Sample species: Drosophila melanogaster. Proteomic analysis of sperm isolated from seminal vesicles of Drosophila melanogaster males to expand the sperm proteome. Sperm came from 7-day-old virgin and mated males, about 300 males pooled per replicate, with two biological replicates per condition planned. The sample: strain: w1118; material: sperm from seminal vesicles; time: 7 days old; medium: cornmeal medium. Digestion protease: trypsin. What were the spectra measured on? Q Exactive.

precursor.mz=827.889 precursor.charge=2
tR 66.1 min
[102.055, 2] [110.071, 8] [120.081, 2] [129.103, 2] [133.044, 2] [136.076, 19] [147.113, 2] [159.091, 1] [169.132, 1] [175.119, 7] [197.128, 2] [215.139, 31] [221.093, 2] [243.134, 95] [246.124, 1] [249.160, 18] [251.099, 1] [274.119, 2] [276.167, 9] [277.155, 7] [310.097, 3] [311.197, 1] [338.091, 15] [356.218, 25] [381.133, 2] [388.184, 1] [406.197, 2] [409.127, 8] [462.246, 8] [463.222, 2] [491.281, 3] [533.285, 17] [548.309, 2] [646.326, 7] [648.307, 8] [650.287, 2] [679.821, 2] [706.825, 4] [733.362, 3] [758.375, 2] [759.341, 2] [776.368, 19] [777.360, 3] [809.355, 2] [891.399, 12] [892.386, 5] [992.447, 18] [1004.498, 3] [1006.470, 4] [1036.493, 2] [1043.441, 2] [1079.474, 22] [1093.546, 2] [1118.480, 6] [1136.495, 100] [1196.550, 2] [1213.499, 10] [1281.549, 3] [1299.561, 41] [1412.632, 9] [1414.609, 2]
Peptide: LELYGSTDQDAWTR
Chance of being right: 99%
Other possibilities: none found
Mods: none; Explained intensity: 82%; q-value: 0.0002; Protein match: Cytosol aminopeptidase (S-Lap8, Q7K5K9); Species: Drosophila melanogaster; Observed mass: 1653.763 Da; Order taken from the database: L1-E2
Ions assigned: 175.119 [y1] | 276.167 [y2] | 462.246 [y3] | 533.285 [y4] | 648.307 [y5] | 776.368 [y6] | 891.399 [y7] | 992.447 [y8] | 1079.474 [y9] | 1136.495 [y10] | 1299.561 [y11] | 650.287 [y11++] | 1412.632 [y12] | 706.825 [y12++] | 243.134 [b2] | 356.218 [b3] | 759.341 [y6-NH3] | 1118.480 [y10-H2O] | 1281.549 [y11-H2O] | 215.139 [a2] | 221.093 [YG internal] | 249.160 [LY-CO internal] | 277.155 [LY internal] | 388.184 [ELY-H2O internal] | 406.197 [ELY internal] | 463.222 [ELYG internal] | 102.055 [Imm-E] | 136.076 [Imm-Y] | 159.091 [Imm-W]